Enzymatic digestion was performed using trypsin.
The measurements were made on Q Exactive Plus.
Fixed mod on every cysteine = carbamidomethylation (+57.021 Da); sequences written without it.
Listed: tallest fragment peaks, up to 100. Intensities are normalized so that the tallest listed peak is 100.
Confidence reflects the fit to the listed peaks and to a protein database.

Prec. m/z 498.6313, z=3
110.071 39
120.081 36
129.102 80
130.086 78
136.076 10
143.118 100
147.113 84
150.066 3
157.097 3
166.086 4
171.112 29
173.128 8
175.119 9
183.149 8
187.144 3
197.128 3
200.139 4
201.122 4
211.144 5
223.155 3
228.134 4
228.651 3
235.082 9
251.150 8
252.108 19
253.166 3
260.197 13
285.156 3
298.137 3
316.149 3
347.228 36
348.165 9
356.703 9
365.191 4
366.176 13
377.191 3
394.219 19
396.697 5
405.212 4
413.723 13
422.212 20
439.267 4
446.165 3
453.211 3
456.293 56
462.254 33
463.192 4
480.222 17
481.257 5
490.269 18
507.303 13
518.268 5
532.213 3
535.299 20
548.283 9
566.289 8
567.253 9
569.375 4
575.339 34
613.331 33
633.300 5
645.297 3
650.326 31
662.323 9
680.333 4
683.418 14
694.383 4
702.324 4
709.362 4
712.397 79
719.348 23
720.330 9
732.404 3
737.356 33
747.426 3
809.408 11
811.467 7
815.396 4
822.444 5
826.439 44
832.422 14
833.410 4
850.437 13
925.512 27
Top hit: LRDLDVVNIPLAR (confidence 99%)
Modified residues: none | Chemical formula: C66H116N20O19 | Theoretical neutral mass: 1492.8726 Da | Precursor error: -0.3 ppm | Bond coverage: 6 of 12 | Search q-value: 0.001 | Measured neutral mass: 1492.872 Da | Order taken from the database: L1-D5, P10-A12
Explained peaks:
m/z 712.397: b6
m/z 456.293: y4
m/z 613.331: b5
m/z 925.512: b8
m/z 683.418: y6
m/z 175.119: y1
m/z 356.703: b6++
m/z 811.467: b7
m/z 694.383: b6-H2O
m/z 439.267: y4-NH3
m/z 569.375: y5
m/z 228.651: y4++
m/z 253.166: b2-NH3